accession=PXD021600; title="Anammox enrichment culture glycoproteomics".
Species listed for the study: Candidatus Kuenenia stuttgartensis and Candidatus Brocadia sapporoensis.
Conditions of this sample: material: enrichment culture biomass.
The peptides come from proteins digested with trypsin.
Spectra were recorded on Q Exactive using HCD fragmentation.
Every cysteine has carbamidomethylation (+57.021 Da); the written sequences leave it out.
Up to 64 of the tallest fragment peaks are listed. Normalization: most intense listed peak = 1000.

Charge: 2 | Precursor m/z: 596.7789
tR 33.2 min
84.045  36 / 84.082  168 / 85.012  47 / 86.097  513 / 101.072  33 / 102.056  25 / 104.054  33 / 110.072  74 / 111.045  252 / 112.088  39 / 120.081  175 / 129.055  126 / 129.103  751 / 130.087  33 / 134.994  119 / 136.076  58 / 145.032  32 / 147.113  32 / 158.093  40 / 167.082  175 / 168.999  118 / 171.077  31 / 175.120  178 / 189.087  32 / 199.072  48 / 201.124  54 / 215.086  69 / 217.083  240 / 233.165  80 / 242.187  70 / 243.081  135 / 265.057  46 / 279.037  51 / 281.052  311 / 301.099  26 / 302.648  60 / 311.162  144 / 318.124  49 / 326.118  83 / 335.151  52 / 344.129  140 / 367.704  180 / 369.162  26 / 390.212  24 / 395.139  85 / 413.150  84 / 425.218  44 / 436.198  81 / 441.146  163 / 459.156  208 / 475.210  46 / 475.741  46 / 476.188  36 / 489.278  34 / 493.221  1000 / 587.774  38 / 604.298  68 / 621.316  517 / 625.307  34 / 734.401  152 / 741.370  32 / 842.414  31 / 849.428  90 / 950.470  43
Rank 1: [-17.0265]-QMTDLKGTCR - 0.99
Chemical formula: C47H81N15O17S2 | Error: +4.7 ppm | Explained intensity: 61% | Cleavages seen: 8 of 9 | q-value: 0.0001 | Protein match: Hydrazine synthase subunit alpha (kuste2861, Q1Q0T2) | Measured neutral mass: 1191.543 Da
Interpreted peaks:
a1 84.045
imm K-NH3 84.082
imm L/I 86.097
imm Q 101.072
imm M 104.054
imm R-NH3 112.088
y1-NH3 158.093
y1 175.120
internal-TD-CO 189.087
internal-TD-H2O 199.072
a2 215.086
internal-TD 217.083
internal-LK 242.187
b2 243.081
y5-NH3++ 302.648
y5++ 311.162
y2-NH3 318.124
b3-H2O 326.118
y2 335.151
b3 344.129
y6++ 367.704
y7++ 425.218
y3 436.198
b4-H2O 441.146
b4 459.156
y4-H2O 475.210
y8++ 475.741
y4 493.221
precursor-H2O++ 587.774
y5 621.316
y6 734.401
y7 849.428
y8 950.470